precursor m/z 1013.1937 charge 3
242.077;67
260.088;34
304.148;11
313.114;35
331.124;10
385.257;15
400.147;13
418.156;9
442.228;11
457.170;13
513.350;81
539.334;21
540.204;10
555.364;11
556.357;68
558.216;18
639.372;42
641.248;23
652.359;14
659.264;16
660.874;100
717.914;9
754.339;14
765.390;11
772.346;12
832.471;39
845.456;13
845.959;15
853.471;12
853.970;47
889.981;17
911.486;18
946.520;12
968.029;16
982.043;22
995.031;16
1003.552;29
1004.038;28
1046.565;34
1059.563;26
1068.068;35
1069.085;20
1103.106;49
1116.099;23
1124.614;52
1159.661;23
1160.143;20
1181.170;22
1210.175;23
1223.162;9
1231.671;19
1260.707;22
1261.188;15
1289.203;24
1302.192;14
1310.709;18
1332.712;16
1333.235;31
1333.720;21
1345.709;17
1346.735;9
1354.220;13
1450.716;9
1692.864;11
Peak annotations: y3 385.257 | y4 556.357 | y11++ 660.874 | y14++ 853.970 | y15++ 911.486 | y16++ 968.029 | y17++ 1003.552 | y18++ 1068.068 | y19++ 1124.614 | y20++ 1181.170 | y21++ 1231.671 | y23++ 1310.709 | y24++ 1354.220 | b3 260.088 | b4 331.124 | b5 418.156 | y4-NH3 539.334 | y11-NH3++ 652.359 | y14-NH3++ 845.456 | y17-NH3++ 995.031 | y18-NH3++ 1059.563 | y19-NH3++ 1116.099 | y21-NH3++ 1223.162 | y23-NH3++ 1302.192 | y24-NH3++ 1345.709 | b3-H2O 242.077 | b4-H2O 313.114 | b5-H2O 400.147 | b6-H2O 457.170 | b7-H2O 558.216 | b8-H2O 659.264 | b9-H2O 772.346 | y14-NH3++ isotope 845.959
Best hit: DGSASGTTLLEALDC[Carbamidomethyl]ILPPTRPTDK[Carbamyl]PLR [65%]
Precursor neutral mass: 3036.559 Da

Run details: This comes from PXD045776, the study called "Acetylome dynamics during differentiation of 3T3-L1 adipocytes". The sample material stems from Mus musculus. Urea lysis, reduction, alkylation, trypsin digestion; acetyl-lysine peptide immunoaffinity enrichment (PTMScan kit); label-free nano-LC (C18, 170 min gradient) on Q Exactive HF, positive mode, data-dependent top 10 acquisition. Recorded for this sample: strain: 3T3-L1; material: differentiating adipocyte cells; extract: acetyl-lysine peptide immunoaffinity enrichment. Protease: trypsin. MS/MS acquired on Q Exactive HF.